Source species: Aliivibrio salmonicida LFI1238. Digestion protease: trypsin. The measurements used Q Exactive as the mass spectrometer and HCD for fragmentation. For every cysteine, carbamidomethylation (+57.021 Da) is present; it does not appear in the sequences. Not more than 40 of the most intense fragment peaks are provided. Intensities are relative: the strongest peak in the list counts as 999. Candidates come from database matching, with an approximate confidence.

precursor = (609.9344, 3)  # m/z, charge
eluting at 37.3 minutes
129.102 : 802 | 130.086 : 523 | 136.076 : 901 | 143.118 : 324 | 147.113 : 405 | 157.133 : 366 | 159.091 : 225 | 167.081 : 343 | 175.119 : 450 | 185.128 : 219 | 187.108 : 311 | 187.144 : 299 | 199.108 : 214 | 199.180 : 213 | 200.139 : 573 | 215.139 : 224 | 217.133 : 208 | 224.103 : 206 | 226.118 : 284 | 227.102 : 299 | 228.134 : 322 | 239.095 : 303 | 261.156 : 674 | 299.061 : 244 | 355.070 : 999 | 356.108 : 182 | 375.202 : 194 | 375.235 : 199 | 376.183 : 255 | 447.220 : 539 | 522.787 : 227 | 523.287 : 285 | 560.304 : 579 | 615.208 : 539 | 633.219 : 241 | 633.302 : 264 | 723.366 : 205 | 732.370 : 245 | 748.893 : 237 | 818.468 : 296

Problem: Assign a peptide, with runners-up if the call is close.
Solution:
  QMEEDPFNNYLADNK, probability 0.99

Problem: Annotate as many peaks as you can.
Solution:
- y1-18, 129.102
- y1-17, 130.086
- immonium Y, 136.076
- y1, 147.113
- y2, 261.156
- y3, 376.183
- y4, 447.220
- y5, 560.304
- b5-18, 615.208
- b5, 633.219
- y6, 723.366

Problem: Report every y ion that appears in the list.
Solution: y1, y2, y3, y4, y5 and y6.

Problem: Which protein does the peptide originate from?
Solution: 30S ribosomal protein S1 (rpsA, B6EIY0), residues 435 to 449.

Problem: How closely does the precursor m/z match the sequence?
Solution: Theory gives m/z 609.9333; the error is then +1.8 ppm.

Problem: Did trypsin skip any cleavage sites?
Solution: No, none.